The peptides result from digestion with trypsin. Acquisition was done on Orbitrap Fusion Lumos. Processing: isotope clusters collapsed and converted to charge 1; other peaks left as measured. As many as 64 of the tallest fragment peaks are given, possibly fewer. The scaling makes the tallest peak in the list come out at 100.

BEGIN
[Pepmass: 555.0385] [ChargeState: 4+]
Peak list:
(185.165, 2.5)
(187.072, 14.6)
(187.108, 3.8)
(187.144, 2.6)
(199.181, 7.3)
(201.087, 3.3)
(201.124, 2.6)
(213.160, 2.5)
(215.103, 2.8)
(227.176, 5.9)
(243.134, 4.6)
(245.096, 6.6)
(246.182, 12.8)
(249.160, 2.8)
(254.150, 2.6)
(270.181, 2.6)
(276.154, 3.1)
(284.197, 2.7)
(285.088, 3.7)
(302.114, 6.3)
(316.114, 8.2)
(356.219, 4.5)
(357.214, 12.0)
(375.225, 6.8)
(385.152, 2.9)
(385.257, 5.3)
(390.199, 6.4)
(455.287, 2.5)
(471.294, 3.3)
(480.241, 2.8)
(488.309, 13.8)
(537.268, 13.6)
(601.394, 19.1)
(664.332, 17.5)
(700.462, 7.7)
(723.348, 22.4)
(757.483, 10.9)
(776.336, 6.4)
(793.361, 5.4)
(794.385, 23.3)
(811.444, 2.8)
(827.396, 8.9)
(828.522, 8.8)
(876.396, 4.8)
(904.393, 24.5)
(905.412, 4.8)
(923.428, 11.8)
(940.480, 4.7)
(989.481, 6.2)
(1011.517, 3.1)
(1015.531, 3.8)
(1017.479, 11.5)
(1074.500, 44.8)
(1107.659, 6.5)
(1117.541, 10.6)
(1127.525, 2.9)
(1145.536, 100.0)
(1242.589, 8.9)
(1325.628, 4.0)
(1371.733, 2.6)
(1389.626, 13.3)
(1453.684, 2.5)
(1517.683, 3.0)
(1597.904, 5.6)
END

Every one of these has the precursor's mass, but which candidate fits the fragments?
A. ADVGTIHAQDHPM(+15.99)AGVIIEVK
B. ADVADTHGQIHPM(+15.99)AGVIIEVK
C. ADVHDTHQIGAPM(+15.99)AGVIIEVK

Answer: C
Looking at matched b and y ions, we get 12 for A, 12 for B and 16 for C.

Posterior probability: 99%
Ions assigned:
ion	m/z
int(VI-CO)	185.165
b2	187.072
int(DV-CO)	187.108
int(II-CO)	199.181
int(VI)	213.160
int(DV)	215.103
int(II)	227.176
int(IE)	243.134
int(PM(+15.99))	245.096
y2	246.182
int(GVI)	270.181
int(IIE)	356.219
y3-H2O	357.214
y3	375.225
int(VIIE)	455.287
y4	488.309
y5	601.394
y6	700.462
y7	757.483
b7	776.336
y8	828.522
a8	876.396
b8	904.393
a9	989.481
b9	1017.479
b10	1074.500
a11	1117.541
b11-H2O	1127.525
b11	1145.536
b12	1242.589
b13-CH4SO	1325.628
b13	1389.626
b15-CH4SO	1453.684
b15	1517.683